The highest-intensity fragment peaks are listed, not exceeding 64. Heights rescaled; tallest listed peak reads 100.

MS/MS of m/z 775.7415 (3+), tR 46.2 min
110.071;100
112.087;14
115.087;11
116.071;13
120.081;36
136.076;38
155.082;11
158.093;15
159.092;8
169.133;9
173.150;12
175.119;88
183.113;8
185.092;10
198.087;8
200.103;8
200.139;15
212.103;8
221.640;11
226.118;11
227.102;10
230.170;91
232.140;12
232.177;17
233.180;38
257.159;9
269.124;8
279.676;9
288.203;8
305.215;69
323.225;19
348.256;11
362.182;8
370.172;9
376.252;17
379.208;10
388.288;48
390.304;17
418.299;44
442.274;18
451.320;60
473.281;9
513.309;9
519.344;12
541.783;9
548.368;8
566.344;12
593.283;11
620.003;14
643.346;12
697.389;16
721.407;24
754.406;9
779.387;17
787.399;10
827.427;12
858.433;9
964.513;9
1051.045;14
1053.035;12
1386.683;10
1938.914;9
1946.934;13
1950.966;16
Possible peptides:
1. (+304.21)-LTSDAEK(+304.21)ESVM(+15.99)MFGR (0.45)
2. (+304.21)-LTSDAEK(+304.21)ESVMM(+15.99)FGR (0.40)
From protein: S1 RNA-binding domain-containing protein 1 (SRBD1, Q8N5C6)
Residues: 509-523
Peak labels for the first candidate: 112.09 immonium R-NH3, 120.08 immonium F, 158.09 y1-NH3, 175.12 y1, 232.14 y2, 305.22 intact tag, 362.18 y3-NH3, 370.17 y6-NH3²⁺, 379.21 y3, 390.30 a1, 418.30 b1, 519.34 b2, 593.28 y5-CH4SO, 721.41 b4, 754.41 precursor-CH4SO³⁺, 779.39 y7-CH4SO

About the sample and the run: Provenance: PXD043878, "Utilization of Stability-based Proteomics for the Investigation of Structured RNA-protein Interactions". Sample from Homo sapiens. Sample conditions: strain: LNCaP; material: nuclear lysate. The protease here was trypsin. The spectra come from Orbitrap Exploris 480, and fragmentation was by HCD.